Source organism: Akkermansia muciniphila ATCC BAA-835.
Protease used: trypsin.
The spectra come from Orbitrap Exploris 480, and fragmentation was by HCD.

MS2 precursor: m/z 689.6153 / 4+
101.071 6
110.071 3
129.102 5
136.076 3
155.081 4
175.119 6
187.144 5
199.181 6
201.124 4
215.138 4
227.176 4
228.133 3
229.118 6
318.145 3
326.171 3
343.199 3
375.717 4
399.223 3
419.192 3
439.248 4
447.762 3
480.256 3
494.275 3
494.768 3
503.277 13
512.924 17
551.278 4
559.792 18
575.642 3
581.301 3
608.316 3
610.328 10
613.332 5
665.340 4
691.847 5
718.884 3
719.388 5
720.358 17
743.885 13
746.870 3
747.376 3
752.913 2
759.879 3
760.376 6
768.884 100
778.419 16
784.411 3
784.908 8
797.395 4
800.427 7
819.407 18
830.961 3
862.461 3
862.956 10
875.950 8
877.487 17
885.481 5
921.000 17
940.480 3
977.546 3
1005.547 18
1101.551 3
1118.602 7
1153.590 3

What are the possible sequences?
{"TLQHQGLVQITPGYTPPEFYPGRR": 0.99}

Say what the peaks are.
imm(Q) = 101.071, imm(H) = 110.071, imm(Y) = 136.076, int(PG) = 155.081, y1 = 175.119, a2 = 187.144, b2 = 215.138, int(VQ) = 228.133, int(PGY) = 318.145, b3-NH3 = 326.171, b3 = 343.199, int(TPGY) = 419.192, b8^2+ = 439.248, b4 = 480.256, b9-H2O^2+ = 494.275, b9-NH3^2+ = 494.768, b9^2+ = 503.277, y13^3+ = 512.924, y9-NH3^2+ = 551.278, y9^2+ = 559.792, b5 = 608.316, b6 = 665.340, y11^2+ = 691.847, y12^2+ = 720.358, y13-H2O^2+ = 759.879, y13-NH3^2+ = 760.376, y13^2+ = 768.884, b7 = 778.419, y14^2+ = 819.407, y15^2+ = 875.950, b8 = 877.487, a9 = 977.546, b9 = 1005.547, y9-NH3 = 1101.551